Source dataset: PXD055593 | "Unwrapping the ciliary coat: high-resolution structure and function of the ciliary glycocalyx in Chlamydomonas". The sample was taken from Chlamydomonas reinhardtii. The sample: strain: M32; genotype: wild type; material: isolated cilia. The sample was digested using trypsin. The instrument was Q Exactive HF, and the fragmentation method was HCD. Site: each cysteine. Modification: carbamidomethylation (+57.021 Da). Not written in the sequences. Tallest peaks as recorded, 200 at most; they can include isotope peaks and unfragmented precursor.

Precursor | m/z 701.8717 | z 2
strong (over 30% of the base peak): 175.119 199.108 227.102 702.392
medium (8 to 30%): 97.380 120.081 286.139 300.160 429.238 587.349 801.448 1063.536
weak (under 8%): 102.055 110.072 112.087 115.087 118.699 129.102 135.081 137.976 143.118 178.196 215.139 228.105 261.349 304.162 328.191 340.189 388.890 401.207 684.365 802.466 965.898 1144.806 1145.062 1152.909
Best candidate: PELFDVDAVIER
Conf.: near certain, 99%
Other contenders: n/a
PTMs: none
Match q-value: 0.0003
Protein: Uncharacterized protein (CHLRE_09g392282v5, A0A2K3DE97)
Protein positions: 3889-3900
Precursor neutral mass: 1401.729 Da
Interpreted peaks:
175.12 → y1
304.16 → y2
587.35 → y5
801.45 → y7
1063.54 → y9
227.10 → b2
340.19 → b3
684.37 → y6-H2O
199.11 → a2
286.14 → internal-VDA
102.06 → E immonium
112.09 → R-NH3 immonium
120.08 → F immonium
228.11 → b2 isotope